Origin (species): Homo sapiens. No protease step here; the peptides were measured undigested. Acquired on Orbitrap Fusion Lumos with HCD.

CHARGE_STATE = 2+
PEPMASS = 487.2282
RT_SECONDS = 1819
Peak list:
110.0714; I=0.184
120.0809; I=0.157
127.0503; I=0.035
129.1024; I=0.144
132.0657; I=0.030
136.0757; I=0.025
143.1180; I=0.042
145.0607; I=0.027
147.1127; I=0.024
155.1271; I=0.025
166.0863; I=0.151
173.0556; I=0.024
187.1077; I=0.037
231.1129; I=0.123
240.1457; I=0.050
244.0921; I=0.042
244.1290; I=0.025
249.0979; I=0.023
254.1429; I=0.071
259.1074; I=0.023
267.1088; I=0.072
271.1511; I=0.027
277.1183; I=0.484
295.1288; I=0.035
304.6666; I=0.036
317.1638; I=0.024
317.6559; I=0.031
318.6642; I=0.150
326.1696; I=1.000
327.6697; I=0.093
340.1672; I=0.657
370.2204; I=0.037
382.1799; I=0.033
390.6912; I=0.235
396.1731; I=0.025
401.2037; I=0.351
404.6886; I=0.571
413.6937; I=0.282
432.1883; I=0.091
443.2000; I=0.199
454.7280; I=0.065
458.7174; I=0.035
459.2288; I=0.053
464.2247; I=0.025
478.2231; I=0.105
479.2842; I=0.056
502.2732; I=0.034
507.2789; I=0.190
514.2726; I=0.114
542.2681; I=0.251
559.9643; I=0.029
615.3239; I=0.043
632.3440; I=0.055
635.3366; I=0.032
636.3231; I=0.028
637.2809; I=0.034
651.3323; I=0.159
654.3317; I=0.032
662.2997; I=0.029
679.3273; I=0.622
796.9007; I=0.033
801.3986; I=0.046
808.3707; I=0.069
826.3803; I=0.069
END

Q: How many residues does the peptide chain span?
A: Residue count: 8.

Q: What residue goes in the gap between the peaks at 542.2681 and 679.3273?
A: The spacing of 137.0592 matches histidine (H), whose residue mass is 137.0589.

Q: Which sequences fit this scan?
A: {"GDNRVHEF": "high"}

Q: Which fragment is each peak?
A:
mz,ion
166.0863,y1
295.1288,y2
432.1883,y3
801.3986,y6
401.2037,y6 2+
458.7174,y7 2+
173.0556,b2
443.2000,b4
542.2681,b5
679.3273,b6
340.1672,b6 2+
808.3707,b7
404.6886,b7 2+
277.1183,y2-H2O
662.2997,b6-NH3
396.1731,b7-NH3 2+
145.0607,a2
514.2726,a5
651.3323,a6
478.2231,precursor-H2O 2+
249.0979,int HE-H2O
267.1088,int HE
271.1511,int NR
370.2204,int NRV
507.2789,int NRVH
110.0714,imm. H
120.0809,imm. F

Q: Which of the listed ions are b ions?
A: b2, b4, b5, b6 and b7.

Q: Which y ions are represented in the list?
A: y1, y2, y3, y6 and y7.

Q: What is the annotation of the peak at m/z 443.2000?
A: Ion b4 is the peak at m/z 443.2000: the first 4 residues (GDNR), charge 1+.

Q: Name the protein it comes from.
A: Suppressor of fused homolog (SUFU, Q9UMX1), residues 100 to 107.